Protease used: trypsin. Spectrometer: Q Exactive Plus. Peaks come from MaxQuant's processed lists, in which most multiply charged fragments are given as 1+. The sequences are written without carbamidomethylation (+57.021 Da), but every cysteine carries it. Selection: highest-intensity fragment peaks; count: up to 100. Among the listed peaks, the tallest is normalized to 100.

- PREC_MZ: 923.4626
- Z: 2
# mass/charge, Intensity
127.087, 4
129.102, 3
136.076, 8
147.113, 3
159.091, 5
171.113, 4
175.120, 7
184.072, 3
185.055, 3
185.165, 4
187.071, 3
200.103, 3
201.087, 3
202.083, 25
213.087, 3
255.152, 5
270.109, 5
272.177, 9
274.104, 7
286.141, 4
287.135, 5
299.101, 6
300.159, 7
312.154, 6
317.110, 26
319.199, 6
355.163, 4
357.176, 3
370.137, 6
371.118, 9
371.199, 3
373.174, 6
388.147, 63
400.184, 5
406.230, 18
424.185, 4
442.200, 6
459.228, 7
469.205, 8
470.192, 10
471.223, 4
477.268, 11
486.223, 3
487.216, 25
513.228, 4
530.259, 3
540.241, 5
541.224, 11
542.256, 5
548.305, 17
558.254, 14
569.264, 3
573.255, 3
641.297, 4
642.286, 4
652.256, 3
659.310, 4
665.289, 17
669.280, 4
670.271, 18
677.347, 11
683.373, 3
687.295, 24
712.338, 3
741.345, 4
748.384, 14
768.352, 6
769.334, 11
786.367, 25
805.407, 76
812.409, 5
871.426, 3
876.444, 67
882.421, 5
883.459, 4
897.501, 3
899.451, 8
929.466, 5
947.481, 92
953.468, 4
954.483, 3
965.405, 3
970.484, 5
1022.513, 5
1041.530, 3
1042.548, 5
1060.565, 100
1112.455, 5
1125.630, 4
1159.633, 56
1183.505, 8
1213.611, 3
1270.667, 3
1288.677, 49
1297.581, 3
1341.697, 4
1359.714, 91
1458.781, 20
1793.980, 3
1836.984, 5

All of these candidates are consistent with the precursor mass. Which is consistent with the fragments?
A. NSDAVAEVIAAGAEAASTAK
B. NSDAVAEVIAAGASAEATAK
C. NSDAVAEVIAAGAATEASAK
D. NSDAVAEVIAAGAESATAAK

Choice A, NSDAVAEVIAAGAEAASTAK. b and y ions matched in the spectrum: 25 for A, 22 for B, 22 for C and 22 for D.

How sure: 99%
Fragment assignments:
m/z 147.113: y1
m/z 319.199: y3
m/z 406.230: y4
m/z 477.268: y5
m/z 548.305: y6
m/z 677.347: y7
m/z 748.384: y8
m/z 805.407: y9
m/z 876.444: y10
m/z 947.481: y11
m/z 1060.565: y12
m/z 1159.633: y13
m/z 1288.677: y14
m/z 1359.714: y15
m/z 1458.781: y16
m/z 202.083: b2
m/z 317.110: b3
m/z 388.147: b4
m/z 487.216: b5
m/z 558.254: b6
m/z 687.295: b7
m/z 786.367: b8
m/z 899.451: b9
m/z 970.484: b10
m/z 1041.530: b11
m/z 129.102: y1-18
m/z 929.466: y11-18
m/z 1042.548: y12-18
m/z 1270.667: y14-18
m/z 1341.697: y15-18
m/z 184.072: b2-18
m/z 185.055: b2-17
m/z 299.101: b3-18
m/z 370.137: b4-18
m/z 371.118: b4-17
m/z 469.205: b5-18
m/z 470.192: b5-17
m/z 540.241: b6-18
m/z 541.224: b6-17
m/z 669.280: b7-18
m/z 670.271: b7-17
m/z 768.352: b8-18
m/z 769.334: b8-17
m/z 882.421: b9-17
m/z 953.468: b10-17
m/z 459.228: a5
m/z 530.259: a6
m/z 659.310: a7
m/z 171.113: AV internal
m/z 187.071: DA internal
m/z 200.103: AAG internal
m/z 201.087: AE internal
m/z 274.104: SDA internal
m/z 286.141: DAV internal
m/z 300.159: VAE internal
m/z 357.176: DAVA internal
m/z 371.199: AVAE internal
m/z 373.174: SDAV internal
m/z 954.483: b10-17 isotope